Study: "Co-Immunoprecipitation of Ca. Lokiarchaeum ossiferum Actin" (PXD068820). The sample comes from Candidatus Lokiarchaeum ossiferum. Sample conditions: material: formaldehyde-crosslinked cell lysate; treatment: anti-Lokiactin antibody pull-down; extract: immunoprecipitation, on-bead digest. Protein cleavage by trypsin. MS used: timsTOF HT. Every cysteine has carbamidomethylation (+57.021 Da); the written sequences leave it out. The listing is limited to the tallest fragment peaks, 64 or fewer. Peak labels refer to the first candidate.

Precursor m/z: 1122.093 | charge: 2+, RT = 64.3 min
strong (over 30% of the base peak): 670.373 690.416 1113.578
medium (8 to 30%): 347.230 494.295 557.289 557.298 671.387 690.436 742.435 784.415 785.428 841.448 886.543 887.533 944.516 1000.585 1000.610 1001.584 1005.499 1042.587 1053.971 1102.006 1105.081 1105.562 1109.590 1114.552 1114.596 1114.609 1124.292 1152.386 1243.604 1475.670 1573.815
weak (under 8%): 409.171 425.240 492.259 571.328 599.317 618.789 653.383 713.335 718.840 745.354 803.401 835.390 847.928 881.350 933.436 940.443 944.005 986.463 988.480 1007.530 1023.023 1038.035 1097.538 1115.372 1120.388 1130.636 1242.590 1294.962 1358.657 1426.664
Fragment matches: 347.230: y3 | 494.295: y4 | 557.289: b5 | 670.373: b6 | 690.416: y6 | 784.415: b7 | 841.448: b8 | 886.543: y8 | 944.005: y17²⁺ | 1000.585: y9 | 1001.584: y9 13C | 1097.538: b10-NH3 | 1113.578: precursor-NH3²⁺ | 1114.552: b10 | 1243.604: b11 | 1573.815: y14
Top hit: DQISLLNGCLENPVPVFISK
Confidence: firm, 99%
Calculated mass: 2242.1668 Da; Matched intensity: 45%; Bonds covered: 11 of 19; Protein: 50S ribosomal protein L30e (NEF87_001571, A0ABY6HRV4); Measured neutral mass: 2242.171 Da; Residues whose order the peaks leave open: D1-I3, S4-L5, C9-L10, P13-V14, P15-V16, I18-K20